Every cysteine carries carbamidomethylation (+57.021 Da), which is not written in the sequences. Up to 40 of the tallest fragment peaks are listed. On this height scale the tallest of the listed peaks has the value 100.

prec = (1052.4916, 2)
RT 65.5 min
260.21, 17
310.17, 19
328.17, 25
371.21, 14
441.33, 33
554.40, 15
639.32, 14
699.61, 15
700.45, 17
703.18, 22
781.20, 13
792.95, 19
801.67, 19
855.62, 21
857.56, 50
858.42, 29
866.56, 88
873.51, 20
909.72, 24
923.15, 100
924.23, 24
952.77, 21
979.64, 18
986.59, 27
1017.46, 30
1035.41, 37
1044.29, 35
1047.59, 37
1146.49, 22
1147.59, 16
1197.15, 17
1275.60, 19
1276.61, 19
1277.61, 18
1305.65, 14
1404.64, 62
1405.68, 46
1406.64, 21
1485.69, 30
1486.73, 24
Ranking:
1. VDRP[+15.9949]ADETM[+15.9949]VEEPTEIIGA (prob. 70%)
Annotation: 260.21 is y3 | 371.21 is b3 | 700.45 is y7 | 703.18 is b12^2 | 781.20 is b7-H2O | 866.56 is b15^2 | 923.15 is b16^2 | 979.64 is b17^2 | 1047.59 is b9 | 1146.49 is b10 | 1147.59 is b10 M+1 | 1275.60 is b11 | 1276.61 is b11 M+1 | 1305.65 is y12 | 1404.64 is b12 | 1405.68 is b12 M+1

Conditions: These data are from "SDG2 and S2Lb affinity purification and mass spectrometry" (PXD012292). Sample species: Arabidopsis thaliana. Anti-GFP or anti-MYC trap immunoprecipitation from 10-day-old seedlings in modified RIPA buffer; single SDS-PAGE gel slice, in-gel trypsin/LysC digestion; nanoLC C18 100-min gradient on Orbitrap Fusion, HCD MS/MS in ion trap. Recorded for this sample: material: seedlings; time: 10 days old. Protease used: trypsin. Spectra were acquired on Orbitrap Fusion. MS2 resolution: low (0.5 m/z tolerance).